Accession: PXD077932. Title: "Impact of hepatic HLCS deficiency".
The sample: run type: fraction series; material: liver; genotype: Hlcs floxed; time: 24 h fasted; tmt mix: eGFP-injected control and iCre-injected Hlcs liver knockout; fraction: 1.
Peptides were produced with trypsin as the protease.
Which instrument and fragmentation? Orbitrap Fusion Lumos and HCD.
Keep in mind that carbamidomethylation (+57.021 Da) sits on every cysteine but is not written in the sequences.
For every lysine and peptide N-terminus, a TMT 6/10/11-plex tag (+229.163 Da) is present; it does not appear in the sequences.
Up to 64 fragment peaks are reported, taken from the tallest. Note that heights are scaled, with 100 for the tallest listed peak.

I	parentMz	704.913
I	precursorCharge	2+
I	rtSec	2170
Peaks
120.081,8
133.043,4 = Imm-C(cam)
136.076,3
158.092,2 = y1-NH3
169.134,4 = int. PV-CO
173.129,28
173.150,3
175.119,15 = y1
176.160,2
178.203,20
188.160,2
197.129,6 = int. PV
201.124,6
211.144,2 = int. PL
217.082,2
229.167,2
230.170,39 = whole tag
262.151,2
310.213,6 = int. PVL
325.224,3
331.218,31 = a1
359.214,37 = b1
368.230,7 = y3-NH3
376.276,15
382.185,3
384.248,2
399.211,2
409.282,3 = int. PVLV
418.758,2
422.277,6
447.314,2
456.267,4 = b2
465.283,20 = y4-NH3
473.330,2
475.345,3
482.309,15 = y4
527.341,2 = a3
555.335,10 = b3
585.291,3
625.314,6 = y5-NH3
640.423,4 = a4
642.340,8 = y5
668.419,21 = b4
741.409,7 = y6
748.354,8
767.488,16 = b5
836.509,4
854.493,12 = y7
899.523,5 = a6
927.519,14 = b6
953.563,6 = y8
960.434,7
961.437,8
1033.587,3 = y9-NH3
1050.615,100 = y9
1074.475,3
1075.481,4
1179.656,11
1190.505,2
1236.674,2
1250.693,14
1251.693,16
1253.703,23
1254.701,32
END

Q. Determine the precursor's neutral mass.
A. That works out to 1407.811 Da: (m/z − 1.00728) × 2.

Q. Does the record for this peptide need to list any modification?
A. No, nothing to report.

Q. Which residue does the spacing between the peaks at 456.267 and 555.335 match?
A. A gap of 99.068 fits valine (V), residue mass 99.068.

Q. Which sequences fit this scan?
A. {"EPVLVCPPLR": "high, 99%"}

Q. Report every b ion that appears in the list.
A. b1, b2, b3, b4, b5 and b6.

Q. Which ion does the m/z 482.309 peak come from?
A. Identity of m/z 482.309: y4 - the last 4 residues (PPLR), charge 1+.